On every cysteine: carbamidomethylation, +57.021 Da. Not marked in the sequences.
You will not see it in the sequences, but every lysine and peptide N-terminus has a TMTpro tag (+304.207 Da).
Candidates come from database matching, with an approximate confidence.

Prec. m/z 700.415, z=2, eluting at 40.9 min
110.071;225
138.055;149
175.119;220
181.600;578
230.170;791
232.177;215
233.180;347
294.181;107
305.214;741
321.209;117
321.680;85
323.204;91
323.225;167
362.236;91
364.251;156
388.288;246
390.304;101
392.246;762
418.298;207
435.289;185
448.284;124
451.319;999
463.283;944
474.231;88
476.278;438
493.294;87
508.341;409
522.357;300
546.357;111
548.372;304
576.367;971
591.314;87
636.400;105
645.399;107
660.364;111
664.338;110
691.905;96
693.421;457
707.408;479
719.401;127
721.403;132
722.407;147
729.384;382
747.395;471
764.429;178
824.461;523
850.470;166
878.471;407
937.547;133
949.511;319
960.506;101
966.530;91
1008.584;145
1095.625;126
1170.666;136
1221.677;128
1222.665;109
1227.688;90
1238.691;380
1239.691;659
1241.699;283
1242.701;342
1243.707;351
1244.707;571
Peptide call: SAIMGNAK [confident, 99%]
Modifications: only the fixed ones; Chemical formula: C48[13C]14H108N12[15N]4O17S; Monoisotopic mass: 1398.8150 Da; Explained intensity: 45%; Bonds covered: 7 of 7; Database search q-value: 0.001; Residues the ladder does not order: none
Annotated peaks: whole tag 305.21, a1 364.25, b1 392.25, a2 435.29, y1 451.32, b2 463.28, y2 522.36, a3 548.37, b3 576.37, y3 636.40, p-NH3^2 691.91, y4 693.42, b4 707.41, b5 764.43, y5 824.46, b6 878.47, y6 937.55, b7 949.51, y7 1008.58

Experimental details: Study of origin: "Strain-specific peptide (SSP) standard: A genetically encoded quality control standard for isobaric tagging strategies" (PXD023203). Sample origin: Mus musculus. Sample conditions: material: liver; mixed channels: liver from 8 mouse strains (129S1/SvImJ, A/J, C57BL/6J, CAST/EiJ, NOD/ShiLtJ, NZO/HlLtJ, PWK/PhJ, WSB/EiJ). Cleaved with trypsin. Mass spectrometer: Orbitrap Eclipse. Fragmentation method: HCD.